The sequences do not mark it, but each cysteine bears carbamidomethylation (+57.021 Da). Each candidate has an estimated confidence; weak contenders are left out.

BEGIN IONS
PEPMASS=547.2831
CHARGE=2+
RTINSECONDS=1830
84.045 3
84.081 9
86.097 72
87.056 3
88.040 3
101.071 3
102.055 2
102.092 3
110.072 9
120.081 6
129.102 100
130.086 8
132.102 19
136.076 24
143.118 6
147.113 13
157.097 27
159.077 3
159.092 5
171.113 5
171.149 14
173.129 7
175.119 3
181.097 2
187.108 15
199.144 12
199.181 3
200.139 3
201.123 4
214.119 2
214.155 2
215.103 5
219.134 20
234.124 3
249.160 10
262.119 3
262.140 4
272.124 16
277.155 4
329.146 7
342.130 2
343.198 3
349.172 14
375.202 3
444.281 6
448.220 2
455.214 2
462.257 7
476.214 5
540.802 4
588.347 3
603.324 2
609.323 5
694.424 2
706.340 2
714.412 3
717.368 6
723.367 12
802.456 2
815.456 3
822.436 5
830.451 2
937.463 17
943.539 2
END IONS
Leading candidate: GVDVNFLSDK (confidence 0.99)
PTMs: none | Formula: C48H76N12O17 | Mass error: +5.9 ppm | Cleavages seen: 8 of 9 | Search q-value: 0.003 | From protein: UDP-N-acetylglucosamine 1-carboxyvinyltransferase (murA, A3DIN6) | Precursor neutral mass: 1092.552 Da
Explained peaks:
- 147.113: y1
- 262.140: y2
- 349.172: y3
- 462.257: y4
- 609.323: y5
- 723.367: y6
- 822.436: y7
- 937.463: y8
- 157.097: b2
- 272.124: b3
- 130.086: y1-NH3
- 706.340: y6-NH3
- 129.102: a2
- 173.129: LS-CO internal
- 187.108: VD-CO internal
- 201.123: LS internal
- 214.119: VN internal
- 215.103: VD internal
- 234.124: NF-CO internal
- 262.119: NF internal
- 329.146: DVN internal
- 375.202: NFL internal
- 476.214: DVNF internal
- 84.081: Imm-K-NH3
- 86.097: Imm-L/I
- 87.056: Imm-N
- 88.040: Imm-D
- 120.081: Imm-F

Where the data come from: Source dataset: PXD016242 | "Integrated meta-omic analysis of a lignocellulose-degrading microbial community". Sample details: organism: SEM1b microbial consortium (Ruminiclostridium thermocellum, Coprothermobacter proteolyticus, Methanothermobacter thermautotrophicus and others); material: cells from culture; medium: spruce cellulose medium; time: 38 h. Proteins were subjected to digestion with trypsin. For these measurements the instrument was Q Exactive and fragmentation was done by HCD.